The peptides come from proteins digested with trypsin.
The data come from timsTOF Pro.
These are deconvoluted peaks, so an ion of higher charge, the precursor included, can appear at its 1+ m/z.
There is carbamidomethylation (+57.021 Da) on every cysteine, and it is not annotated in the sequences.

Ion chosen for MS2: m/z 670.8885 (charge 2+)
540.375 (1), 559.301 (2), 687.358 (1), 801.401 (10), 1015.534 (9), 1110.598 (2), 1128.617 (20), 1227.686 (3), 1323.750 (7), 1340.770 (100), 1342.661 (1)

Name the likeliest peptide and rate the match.
1. LVIK(hib)NQQFHK | strong

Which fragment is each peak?
540.375 b4; 559.301 y4; 687.358 y5; 801.401 y6; 1015.534 y7; 1128.617 y8; 1227.686 y9; 1340.770 parent